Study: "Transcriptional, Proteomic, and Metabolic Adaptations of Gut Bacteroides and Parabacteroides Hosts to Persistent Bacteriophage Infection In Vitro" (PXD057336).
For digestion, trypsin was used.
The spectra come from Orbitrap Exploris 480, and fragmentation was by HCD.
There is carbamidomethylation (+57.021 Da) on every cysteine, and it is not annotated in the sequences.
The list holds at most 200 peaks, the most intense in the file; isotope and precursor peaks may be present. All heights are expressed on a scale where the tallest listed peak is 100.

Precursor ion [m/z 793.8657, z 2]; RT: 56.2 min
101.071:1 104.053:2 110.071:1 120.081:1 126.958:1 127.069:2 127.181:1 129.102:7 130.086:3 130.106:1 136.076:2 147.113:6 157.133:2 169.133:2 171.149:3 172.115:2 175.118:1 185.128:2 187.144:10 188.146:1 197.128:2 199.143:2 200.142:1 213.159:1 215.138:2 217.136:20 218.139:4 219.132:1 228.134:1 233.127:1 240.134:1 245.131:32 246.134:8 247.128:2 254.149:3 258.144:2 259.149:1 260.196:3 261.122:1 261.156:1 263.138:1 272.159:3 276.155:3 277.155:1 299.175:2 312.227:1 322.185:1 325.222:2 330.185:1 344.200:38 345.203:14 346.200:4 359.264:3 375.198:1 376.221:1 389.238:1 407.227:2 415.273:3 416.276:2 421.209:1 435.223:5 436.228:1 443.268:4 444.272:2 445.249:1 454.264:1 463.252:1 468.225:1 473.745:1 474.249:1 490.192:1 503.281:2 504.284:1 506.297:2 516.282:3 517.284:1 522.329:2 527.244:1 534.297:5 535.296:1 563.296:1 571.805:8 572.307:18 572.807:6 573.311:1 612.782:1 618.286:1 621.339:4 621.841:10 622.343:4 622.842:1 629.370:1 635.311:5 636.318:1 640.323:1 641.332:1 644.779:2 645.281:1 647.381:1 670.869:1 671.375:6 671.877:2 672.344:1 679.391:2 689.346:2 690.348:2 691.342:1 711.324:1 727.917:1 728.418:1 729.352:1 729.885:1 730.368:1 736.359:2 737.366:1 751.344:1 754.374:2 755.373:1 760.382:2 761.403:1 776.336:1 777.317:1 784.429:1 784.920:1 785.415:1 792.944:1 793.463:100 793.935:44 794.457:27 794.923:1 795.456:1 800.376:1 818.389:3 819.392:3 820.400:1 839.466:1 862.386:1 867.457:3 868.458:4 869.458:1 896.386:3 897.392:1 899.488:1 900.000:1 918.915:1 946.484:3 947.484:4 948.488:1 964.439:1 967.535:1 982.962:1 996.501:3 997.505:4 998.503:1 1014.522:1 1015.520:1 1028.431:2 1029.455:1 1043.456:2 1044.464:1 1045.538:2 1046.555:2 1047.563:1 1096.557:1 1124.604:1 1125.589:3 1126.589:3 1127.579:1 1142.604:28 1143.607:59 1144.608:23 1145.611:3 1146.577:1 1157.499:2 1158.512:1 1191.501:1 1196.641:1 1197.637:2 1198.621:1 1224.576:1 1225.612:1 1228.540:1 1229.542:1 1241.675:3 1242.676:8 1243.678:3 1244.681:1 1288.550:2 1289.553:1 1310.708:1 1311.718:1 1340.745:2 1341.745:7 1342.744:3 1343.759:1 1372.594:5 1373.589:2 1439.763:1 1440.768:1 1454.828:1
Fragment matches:
147.113	y1+ +K
261.156	y2+ +N
375.198	y3+ +N
635.311	y5+ +PY
736.359	y6+ +T
896.386	y7+ +C
1043.456	y8+ +F
1157.499	y9+ +N
1228.540	y10+ +A
1372.594	y12+ +GS
215.138	b2+ +TI
272.159	b3+ +G
691.342	b7+
129.102	y1-H2O+
130.086	y1-NH3+
618.286	y5-NH3+
197.128	b2-H2O+
254.149	b3-H2O+
527.244	b6-NH3+
187.144	a2+
120.081	imm F
136.076	imm Y
130.106	y1-H2O+ iso1
188.146	a2+ iso1
636.318	y5+ iso1
737.366	y6+ iso1
897.392	y7+ iso1
1044.464	y8+ iso1
1158.512	y9+ iso1
1229.542	y10+ iso1
1373.589	y12+ iso1
Candidate: TIGSANFCTPYNNK
ID confidence: 0.90
Mods: only the fixed ones | Molecular formula: C68H103N19O23S | Monoisotopic mass: 1585.7195 Da | Precursor error: -1.7 ppm | Matched intensity: 9% | Bond coverage: 11 of 13
Likely also present: MIVVPVKEGENIEK (2+, m/z 792.94): b2+ 245.131, y2+ 276.155, b3+ 344.200, y3+ 389.238, b4+ 443.268, y4+ 503.281, y6+ 689.346, y7+ 818.389, y8+ 946.484, y10+ 1142.604, y11+ 1241.675, y12+ 1340.745